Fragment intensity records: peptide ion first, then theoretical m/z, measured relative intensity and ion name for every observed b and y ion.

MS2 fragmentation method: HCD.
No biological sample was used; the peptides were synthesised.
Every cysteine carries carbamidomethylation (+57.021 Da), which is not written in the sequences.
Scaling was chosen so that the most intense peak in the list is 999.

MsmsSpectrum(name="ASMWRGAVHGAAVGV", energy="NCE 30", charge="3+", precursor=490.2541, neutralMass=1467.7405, peak_mz=np.array([118.086, 159.076, 175.108, 345.213, 355.203, 498.745, 527.256, 562.775, 598.293, 647.827, 676.338, 859.424, 996.483]), rel=np.array([292, 54, 347, 37, 95, 139, 460, 980, 999, 126, 196, 89, 18]), ion=["y1", "b2", "y2", "y4", "y8 2+", "b9 2+", "b10 2+", "b11 2+", "b12 2+", "b13 2+", "b14 2+", "b8", "b9"])

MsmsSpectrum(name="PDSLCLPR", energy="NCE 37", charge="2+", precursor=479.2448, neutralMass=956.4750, peak_mz=np.array([175.119, 213.087, 272.172, 273.147, 300.119, 385.256, 413.203, 545.286, 573.234, 658.370, 745.403, 860.429]), rel=np.array([199, 431, 281, 5, 269, 135, 17, 563, 5, 228, 930, 999]), ion=["y1", "b2", "y2", "y4 2+", "b3", "y3", "b4", "y4", "b5", "y5", "y6", "y7"])

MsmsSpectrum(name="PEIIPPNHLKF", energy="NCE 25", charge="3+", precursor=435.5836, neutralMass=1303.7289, peak_mz=np.array([166.086, 227.103, 272.666, 294.181, 340.187, 378.214, 407.265, 426.740, 449.743, 453.271, 483.282, 506.285, 539.824, 544.324, 550.324, 570.332, 604.345, 647.376, 658.367, 755.420, 761.419, 852.473, 898.478, 965.557, 1011.562]), rel=np.array([174, 496, 71, 80, 447, 27, 63, 999, 51, 334, 80, 11, 17, 94, 123, 17, 20, 3, 72, 192, 35, 519, 6, 30, 4]), ion=["y1", "b2", "y4 2+", "y2", "b3", "y6 2+", "y3", "y7 2+", "b8 2+", "b4", "y8 2+", "b9 2+", "y9 2+", "y4", "b5", "b10 2+", "y10 2+", "b6", "y5", "y6", "b7", "y7", "b8", "y8", "b9"])

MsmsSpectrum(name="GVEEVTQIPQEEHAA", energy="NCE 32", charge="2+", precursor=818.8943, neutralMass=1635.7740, peak_mz=np.array([157.097, 286.140, 298.151, 415.182, 427.194, 514.251, 556.236, 615.298, 781.348, 856.441, 894.432, 1123.538, 1222.606]), rel=np.array([165, 166, 144, 192, 66, 94, 56, 55, 999, 31, 173, 210, 37]), ion=["b2", "b3", "y3", "b4", "y4", "b5", "y5", "b6", "y7", "b8", "y8", "y10", "y11"])

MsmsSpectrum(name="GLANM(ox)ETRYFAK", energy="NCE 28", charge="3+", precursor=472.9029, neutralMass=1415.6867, peak_mz=np.array([147.113, 171.113, 218.150, 242.150, 365.218, 393.219, 457.740, 528.282, 531.258, 588.279, 623.798, 684.383, 785.430, 914.473, 1061.508]), rel=np.array([79, 153, 56, 19, 16, 28, 23, 12, 82, 286, 999, 12, 35, 43, 18]), ion=["y1", "b2", "y2", "b3", "y3", "y6 2+", "y7 2+", "y4", "y8 2+", "y9 2+", "y10 2+", "y5", "y6", "y7", "y8"])

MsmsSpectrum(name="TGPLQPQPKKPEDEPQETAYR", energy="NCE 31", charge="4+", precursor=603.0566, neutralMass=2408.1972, peak_mz=np.array([159.076, 175.119, 255.637, 256.129, 338.182, 369.213, 409.219, 432.714, 488.232, 497.272, 510.267, 638.318, 639.310, 667.797, 718.699, 731.844, 745.702, 751.050, 767.368, 770.057, 844.418, 864.421, 956.974, 993.464, 1334.586]), rel=np.array([370, 286, 56, 137, 140, 103, 292, 999, 61, 164, 700, 298, 938, 73, 122, 73, 162, 550, 239, 217, 268, 367, 405, 109, 72]), ion=["b2", "y1", "y4 2+", "b3", "y2", "b4", "y3", "y7 2+", "y12 3+", "b5", "y4", "y16 3+", "y5", "y11 2+", "y18 3+", "y12 2+", "b20 3+", "y19 3+", "y6", "y20 3+", "y14 2+", "y7", "y16 2+", "y8", "y11"])

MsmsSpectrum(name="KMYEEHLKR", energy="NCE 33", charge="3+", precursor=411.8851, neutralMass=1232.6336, peak_mz=np.array([175.119, 208.653, 260.143, 277.182, 303.214, 341.703, 406.225, 409.679, 416.298, 487.756, 552.249, 553.277, 553.357, 681.291, 682.399, 811.442, 818.350, 931.434, 974.505]), rel=np.array([715, 12, 24, 359, 514, 174, 383, 20, 823, 955, 30, 668, 657, 40, 721, 999, 26, 25, 397]), ion=["y1", "y3 2+", "b2", "y4 2+", "y2", "y5 2+", "y6 2+", "b6 2+", "y3", "y7 2+", "b4", "y8 2+", "y4", "b5", "y5", "y6", "b6", "b7", "y7"])